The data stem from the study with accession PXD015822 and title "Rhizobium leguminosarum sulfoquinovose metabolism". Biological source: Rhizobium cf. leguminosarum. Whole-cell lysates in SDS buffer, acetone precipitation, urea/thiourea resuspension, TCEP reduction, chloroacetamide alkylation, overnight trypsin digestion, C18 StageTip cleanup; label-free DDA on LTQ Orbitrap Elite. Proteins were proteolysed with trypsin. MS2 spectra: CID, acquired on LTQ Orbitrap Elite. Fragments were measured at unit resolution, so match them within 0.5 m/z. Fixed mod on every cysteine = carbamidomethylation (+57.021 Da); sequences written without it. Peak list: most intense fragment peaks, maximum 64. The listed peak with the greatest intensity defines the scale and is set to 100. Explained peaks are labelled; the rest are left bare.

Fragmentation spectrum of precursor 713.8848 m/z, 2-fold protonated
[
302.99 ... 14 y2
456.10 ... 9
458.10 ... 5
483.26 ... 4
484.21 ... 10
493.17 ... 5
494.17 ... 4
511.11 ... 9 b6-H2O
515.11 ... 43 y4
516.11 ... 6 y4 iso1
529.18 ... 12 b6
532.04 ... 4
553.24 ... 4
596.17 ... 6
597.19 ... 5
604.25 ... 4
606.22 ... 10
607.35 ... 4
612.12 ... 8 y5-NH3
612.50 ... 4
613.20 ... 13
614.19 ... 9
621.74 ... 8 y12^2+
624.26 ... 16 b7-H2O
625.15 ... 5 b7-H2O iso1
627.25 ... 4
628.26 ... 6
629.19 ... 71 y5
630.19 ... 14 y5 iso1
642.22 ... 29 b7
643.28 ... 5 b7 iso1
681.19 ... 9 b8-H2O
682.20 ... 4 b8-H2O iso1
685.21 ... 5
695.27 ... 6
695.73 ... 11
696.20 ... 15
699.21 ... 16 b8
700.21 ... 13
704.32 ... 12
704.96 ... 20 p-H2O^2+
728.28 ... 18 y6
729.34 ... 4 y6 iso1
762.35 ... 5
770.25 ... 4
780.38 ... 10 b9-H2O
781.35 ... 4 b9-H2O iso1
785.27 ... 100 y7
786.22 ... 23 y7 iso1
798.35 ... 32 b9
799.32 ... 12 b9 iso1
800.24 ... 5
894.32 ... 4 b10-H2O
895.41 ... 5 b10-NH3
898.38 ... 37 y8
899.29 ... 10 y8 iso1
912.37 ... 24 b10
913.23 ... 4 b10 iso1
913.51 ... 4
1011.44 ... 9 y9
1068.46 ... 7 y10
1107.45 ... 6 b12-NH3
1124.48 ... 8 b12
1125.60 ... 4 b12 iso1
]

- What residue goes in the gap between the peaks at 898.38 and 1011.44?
  The peaks are 113.06 apart, matching leucine or isoleucine (L/I) with residue mass 113.08.

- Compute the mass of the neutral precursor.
  Applying (m/z − 1.00728) × 2 yields 1425.755 Da.

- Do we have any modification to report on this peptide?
  Nope.

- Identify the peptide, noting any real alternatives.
  LASSGLIGVNPDQR [99%]

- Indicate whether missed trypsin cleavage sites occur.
  None present.

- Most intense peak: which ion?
  m/z 785.27 is labelled y7, which refers to the last 7 residues (GVNPDQR), charge 1+.